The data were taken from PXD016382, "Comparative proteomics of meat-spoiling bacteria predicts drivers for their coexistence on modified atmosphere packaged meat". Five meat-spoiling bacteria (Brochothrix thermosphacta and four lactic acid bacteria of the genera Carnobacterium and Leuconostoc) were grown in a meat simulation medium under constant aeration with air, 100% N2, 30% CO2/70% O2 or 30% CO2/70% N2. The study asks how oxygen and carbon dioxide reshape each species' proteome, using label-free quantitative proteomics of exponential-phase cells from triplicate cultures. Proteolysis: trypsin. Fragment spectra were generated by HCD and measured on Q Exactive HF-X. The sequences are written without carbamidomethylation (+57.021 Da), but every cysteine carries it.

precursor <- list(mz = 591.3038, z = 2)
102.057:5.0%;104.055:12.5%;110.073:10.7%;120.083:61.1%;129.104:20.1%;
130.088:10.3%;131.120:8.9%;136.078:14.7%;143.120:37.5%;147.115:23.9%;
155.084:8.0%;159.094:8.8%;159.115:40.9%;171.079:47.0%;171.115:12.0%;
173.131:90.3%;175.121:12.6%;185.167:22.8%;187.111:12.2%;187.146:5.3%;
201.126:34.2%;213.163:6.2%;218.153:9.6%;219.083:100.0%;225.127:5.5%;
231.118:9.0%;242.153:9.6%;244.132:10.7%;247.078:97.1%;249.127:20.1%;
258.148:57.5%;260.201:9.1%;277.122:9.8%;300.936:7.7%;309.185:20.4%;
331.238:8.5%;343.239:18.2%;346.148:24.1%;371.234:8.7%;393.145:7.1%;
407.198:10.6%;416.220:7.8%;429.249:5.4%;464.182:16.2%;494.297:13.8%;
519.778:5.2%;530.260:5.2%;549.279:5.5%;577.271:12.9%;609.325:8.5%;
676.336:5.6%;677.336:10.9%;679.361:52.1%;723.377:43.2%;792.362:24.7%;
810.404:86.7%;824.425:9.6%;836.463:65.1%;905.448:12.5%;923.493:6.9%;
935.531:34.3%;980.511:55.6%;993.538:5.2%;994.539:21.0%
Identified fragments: 147.12 -> y1; 260.20 -> y2; 331.24 -> y3; 723.38 -> y6; 836.46 -> y7; 935.53 -> y8; 247.08 -> b2; 346.15 -> b3; 129.10 -> y1-H2O; 130.09 -> y1-NH3; 219.08 -> a2; 393.15 -> int(NDY); 464.18 -> int(NDYA); 104.06 -> immonium M; 136.08 -> immonium Y
Best hit: DMVINDYAIK (99%)
Modified residues: none
Molecular formula: C52H84N12O17S
Calculated mass: 1180.5798 Da
Mass error: +11.2 ppm
Explained intensity: 33%
Cleavages seen: 6 of 9
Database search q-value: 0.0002
Protein match: Tyrosine-protein phosphatase (RAK27_10995, A0AAW9K7F6)
Residues: 115-124
Apparently also in the isolation window: EFIDFNGPDK (2+), giving 277.12 -> b2; 416.22 -> y4; 530.26 -> y5; 677.34 -> y6; 792.36 -> y7; 905.45 -> y8